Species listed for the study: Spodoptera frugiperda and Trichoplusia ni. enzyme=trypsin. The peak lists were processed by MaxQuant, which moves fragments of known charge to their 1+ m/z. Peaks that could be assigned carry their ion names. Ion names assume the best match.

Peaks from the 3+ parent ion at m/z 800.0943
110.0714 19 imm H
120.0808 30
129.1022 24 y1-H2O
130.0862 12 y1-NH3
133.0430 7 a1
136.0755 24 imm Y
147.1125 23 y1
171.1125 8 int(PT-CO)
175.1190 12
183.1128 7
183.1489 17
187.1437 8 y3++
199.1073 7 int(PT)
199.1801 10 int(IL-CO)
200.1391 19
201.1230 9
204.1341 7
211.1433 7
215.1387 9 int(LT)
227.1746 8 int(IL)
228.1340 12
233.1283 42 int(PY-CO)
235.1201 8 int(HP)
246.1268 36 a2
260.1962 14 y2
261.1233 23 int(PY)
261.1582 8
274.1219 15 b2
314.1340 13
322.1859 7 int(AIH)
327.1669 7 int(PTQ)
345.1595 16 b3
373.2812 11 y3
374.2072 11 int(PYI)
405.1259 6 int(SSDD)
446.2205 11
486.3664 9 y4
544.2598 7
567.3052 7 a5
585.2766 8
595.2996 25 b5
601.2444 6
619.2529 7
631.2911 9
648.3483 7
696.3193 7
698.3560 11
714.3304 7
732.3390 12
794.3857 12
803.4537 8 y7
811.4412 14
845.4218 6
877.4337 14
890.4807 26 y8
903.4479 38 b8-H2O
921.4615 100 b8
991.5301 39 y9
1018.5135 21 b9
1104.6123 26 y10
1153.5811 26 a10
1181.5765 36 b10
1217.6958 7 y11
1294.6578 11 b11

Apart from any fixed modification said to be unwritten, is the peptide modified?
Modified: yes (carbamidomethylation on C1).

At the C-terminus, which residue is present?
Lysine (K)

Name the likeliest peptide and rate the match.
C(cam)IAIHPTQPYILTSSDDLLIK - 0.99

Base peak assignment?
m/z 921.4615 is b8: the first 8 residues (CIAIHPTQ), charge 1+.